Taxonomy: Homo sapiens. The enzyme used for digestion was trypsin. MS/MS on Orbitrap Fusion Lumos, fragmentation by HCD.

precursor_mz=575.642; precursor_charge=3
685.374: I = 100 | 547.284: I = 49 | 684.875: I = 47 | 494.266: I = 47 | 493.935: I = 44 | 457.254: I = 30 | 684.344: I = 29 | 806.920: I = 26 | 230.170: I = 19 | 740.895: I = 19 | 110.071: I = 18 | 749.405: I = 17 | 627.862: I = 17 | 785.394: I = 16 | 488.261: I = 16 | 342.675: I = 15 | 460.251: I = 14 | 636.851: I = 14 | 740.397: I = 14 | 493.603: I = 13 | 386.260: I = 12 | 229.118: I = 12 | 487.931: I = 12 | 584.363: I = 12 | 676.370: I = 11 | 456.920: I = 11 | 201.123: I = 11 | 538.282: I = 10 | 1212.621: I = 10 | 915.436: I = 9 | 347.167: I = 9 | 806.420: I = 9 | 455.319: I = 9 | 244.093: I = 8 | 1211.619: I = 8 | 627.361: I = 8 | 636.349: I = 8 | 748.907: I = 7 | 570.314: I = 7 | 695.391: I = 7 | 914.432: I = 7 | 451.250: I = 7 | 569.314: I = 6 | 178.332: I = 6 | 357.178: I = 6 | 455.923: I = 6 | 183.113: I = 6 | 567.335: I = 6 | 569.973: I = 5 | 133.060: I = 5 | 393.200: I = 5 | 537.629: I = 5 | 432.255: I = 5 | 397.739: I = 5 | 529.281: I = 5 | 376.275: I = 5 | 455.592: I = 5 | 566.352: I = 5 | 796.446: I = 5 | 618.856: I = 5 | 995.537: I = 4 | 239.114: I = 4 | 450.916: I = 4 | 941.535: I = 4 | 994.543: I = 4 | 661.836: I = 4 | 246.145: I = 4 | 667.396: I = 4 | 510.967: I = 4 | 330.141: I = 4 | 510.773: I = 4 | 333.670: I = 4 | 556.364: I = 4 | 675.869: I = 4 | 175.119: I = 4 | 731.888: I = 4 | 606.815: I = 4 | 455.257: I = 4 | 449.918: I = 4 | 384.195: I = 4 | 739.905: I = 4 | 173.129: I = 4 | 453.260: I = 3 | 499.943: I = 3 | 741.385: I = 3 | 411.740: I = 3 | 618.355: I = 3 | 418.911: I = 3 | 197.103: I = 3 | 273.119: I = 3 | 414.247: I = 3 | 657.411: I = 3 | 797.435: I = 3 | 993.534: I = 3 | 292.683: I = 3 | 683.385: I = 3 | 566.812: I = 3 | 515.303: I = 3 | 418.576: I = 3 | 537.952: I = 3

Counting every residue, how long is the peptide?
13 residues in total.

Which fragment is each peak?
347.167 y3
460.251 y4
547.284 y5
684.344 y6
342.675 y6 2+
785.394 y7
393.200 y7 2+
914.432 y8
636.349 y9 2+
684.875 y10 2+
456.920 y10 3+
748.907 y11 2+
806.420 y12 2+
537.952 y12 3+
229.118 b2
357.178 b3
796.446 b12 2+
273.119 y2-NH3
330.141 y3-NH3
529.281 y5-H2O
333.670 y6-H2O 2+
384.195 y7-H2O 2+
675.869 y10-H2O 2+
676.370 y10-NH3 2+
739.905 y11-H2O 2+
740.397 y11-NH3 2+
397.739 b5-NH3 2+
201.123 a2
569.973 p-NH3 3+
414.247 SIGR internal
566.352 PK(tmt)E-H2O internal
584.363 PK(tmt)E internal
110.071 immonium H
230.170 whole tag
740.895 y11-NH3 2+ isotope

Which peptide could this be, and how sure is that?
IDQPK(tmt)ETHSIGRD
ID confidence: almost certain, 99%
Runners-up: nothing close